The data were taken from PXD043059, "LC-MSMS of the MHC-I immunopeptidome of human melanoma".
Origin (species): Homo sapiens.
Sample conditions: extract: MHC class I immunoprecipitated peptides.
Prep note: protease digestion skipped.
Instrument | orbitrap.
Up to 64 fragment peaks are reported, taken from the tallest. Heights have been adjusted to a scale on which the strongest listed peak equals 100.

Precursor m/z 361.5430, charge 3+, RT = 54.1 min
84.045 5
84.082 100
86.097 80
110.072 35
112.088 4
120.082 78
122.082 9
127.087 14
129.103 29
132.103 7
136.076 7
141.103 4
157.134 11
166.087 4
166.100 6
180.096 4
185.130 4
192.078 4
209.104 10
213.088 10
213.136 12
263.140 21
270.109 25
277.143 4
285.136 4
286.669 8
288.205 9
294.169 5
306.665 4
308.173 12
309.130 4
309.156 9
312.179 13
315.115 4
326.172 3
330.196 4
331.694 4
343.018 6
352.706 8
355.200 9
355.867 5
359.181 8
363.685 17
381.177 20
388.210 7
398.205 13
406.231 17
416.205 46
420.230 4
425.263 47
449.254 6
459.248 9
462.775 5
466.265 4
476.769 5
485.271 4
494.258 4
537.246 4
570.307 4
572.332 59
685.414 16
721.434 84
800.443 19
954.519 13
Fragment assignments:
mz,ion
84.082,K-NH3 immonium
86.097,L/I immonium
110.072,H immonium
112.088,R-NH3 immonium
120.082,F immonium
132.103,y1
213.088,PD internal
213.136,y3^2
270.109,GPD internal
285.136,FH internal
286.669,y4^2
288.205,y2
294.169,HR internal
326.172,PDI internal
355.867,prec-NH3^3
381.177,b4-NH3
398.205,b4
425.263,y3
449.254,y7^2
494.258,b5-NH3
572.332,y4
685.414,y5
800.443,y6
954.519,y8
Proposed peptide: KGPDIFHRL
How sure: very strong, 99%
Other contenders: none
Elemental formula: C50H79N15O12
Calculated monoisotopic mass: 1081.6033 Da
Error: +3.6 ppm
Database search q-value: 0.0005
Source protein: Rhophilin-1 (RHPN1, Q8TCX5)
Residues the ladder does not order: none